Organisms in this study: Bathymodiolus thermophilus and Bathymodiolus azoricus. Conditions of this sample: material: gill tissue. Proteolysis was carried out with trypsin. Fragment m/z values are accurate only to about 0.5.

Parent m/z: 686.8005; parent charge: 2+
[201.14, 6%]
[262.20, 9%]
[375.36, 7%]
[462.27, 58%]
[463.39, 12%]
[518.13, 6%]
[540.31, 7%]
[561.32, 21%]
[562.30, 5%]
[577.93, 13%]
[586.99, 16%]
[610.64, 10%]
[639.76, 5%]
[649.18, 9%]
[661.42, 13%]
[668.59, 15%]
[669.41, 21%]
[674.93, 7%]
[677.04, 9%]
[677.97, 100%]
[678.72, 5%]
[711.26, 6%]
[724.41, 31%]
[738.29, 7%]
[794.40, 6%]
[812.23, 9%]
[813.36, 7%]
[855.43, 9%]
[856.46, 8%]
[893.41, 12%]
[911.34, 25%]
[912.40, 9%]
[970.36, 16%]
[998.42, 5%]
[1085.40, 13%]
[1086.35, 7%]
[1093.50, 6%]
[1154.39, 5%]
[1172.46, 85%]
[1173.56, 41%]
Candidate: AESDDMYVSIDK, confident
PTMs: none | Calculated monoisotopic mass: 1371.5864 Da | Mass error: +0.0 ppm | Matched intensity: 82% | Bonds covered: 9 of 11 | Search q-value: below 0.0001 | Order not fixed by the main ion series: A1-E2, D11-K12
Ion assignments: 201.14 = b2, 262.20 = y2, 375.36 = y3, 462.27 = y4, 463.39 = y4 13C, 518.13 = b5, 561.32 = y5, 562.30 = y5 13C, 577.93 = y10-18^2, 586.99 = y10^2, 649.18 = b6, 677.97 = prec-18^2, 724.41 = y6, 794.40 = b7-18, 812.23 = b7, 855.43 = y7, 893.41 = b8-18, 911.34 = b8, 912.40 = b8 13C, 970.36 = y8, 998.42 = b9, 1085.40 = y9, 1086.35 = y9 13C, 1093.50 = b10-18, 1154.39 = y10-18, 1172.46 = y10, 1173.56 = y10 13C